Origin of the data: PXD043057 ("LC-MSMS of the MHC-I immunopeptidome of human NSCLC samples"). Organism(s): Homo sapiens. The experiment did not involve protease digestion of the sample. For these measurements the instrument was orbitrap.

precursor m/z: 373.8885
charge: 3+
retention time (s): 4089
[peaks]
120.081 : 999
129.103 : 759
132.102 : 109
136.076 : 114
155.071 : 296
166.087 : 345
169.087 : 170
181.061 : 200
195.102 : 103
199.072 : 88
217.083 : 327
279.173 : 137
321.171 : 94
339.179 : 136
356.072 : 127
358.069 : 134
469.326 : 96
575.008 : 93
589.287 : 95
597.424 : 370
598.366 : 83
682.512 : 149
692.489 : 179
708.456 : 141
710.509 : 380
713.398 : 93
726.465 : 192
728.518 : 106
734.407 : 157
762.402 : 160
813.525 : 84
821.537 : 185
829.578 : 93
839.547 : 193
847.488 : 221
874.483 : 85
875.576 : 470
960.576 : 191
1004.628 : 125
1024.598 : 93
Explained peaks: 166.087 is y1 +F, 279.173 is y2 +L, 875.576 is y7, 1004.628 is y8 +E, 713.398 is b6, 217.083 is a2, 469.326 is int(ARIK), 120.081 is imm. F
Sequence: DEARIKKLF
How sure: 0.99
Close rivals: nothing close
Formula: C51H86N14O14
Calculated monoisotopic mass: 1118.6448 Da
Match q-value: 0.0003
Protein's organism: Homo sapiens
Observed mass: 1118.644 Da
Order not shown by the fragments: A3-K6